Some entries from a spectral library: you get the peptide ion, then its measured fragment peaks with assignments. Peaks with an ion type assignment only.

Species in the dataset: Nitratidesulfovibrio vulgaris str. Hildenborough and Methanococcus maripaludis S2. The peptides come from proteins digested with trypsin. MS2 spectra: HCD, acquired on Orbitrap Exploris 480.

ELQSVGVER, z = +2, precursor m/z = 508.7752
101.071	261	imm(Q)
102.055	46	a1
112.087	36	imm(R-17)
158.093	51	y1-17
175.120	439	y1
215.140	479	a2
225.124	140	b2-18
242.151	66	internal-LQ
243.134	90	b2
304.164	104	y2
353.183	203	b3-18
371.195	38	b3
378.705	250	y7-18^2+
403.234	53	y3
440.216	86	b4-18
460.254	937	y4
559.323	331	y5
646.354	999	y6
756.406	62	y7-18
757.389	186	y7-17
774.414	546	y7
Estimated probability: 0.99

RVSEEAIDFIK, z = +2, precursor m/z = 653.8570
120.081	366	imm(F)
129.102	208	y1-18
130.087	156	y1-17
147.113	343	y1
229.119	35	internal-ID
233.165	110	internal-FI-28
235.110	19	internal-DF-28
242.188	17	y2-18
260.198	138	y2
261.161	30	internal-FI
263.102	15	internal-DF
300.156	20	internal-AID
336.671	20	b6^2+
376.189	14	internal-IDF
393.212	65	b7^2+
407.265	175	y3
450.727	70	b8^2+
472.250	28	b4
522.296	65	y4
601.294	71	b5
644.334	16	a6
644.849	47	p-18^2+
645.345	106	p-17^2+
672.332	201	b6
706.420	17	y6
757.423	43	a7
785.416	110	b7
818.431	32	y7-17
882.431	15	b8-18
883.424	36	b8-17
900.444	999	b8
947.476	22	y8-17
1019.517	31	a9
1030.491	24	b9-17
1047.513	591	b9
1051.532	20	y9
1132.599	170	y10-18
1150.598	26	y10
1160.596	305	b10
Estimated probability: 0.99

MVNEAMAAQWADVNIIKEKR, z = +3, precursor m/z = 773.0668
101.071	43	imm(Q)
104.053	245	imm(M)
159.091	54	imm(W)
175.119	122	y1
200.104	59	internal-AQ
203.087	60	internal-AM
203.122	999	a2
214.119	56	internal-VN
216.099	80	internal-NE-28
226.082	80	internal-NE-18
231.117	319	b2
244.093	314	internal-NE
271.141	75	internal-AAQ
274.123	63	internal-AMA
297.119	62	internal-NEA-18
303.215	149	y2
315.130	329	internal-NEA
345.160	250	b3
402.181	50	internal-MAAQ
414.197	47	internal-VNEA
432.258	100	y3
474.203	149	b4
545.239	105	b5
560.353	133	y4
593.354	72	y10^2+
673.439	150	y5
686.392	214	y11^2+
741.424	79	y12-18^2+
741.913	175	y12-17^2+
750.424	170	y12^2+
785.941	371	y13^2+
812.941	56	y14-17^2+
821.459	522	y14^2+
878.470	45	y15-17^2+
886.981	559	y15^2+
900.565	185	y7
922.499	516	y16^2+
978.011	42	y17-18^2+
987.021	201	y17^2+
999.636	203	y8
1044.047	584	y18^2+
1093.583	69	y19^2+
1114.664	254	y9
1185.700	375	y10
1371.778	309	y11
1499.833	90	y12
1570.879	59	y13
Estimated probability: 0.99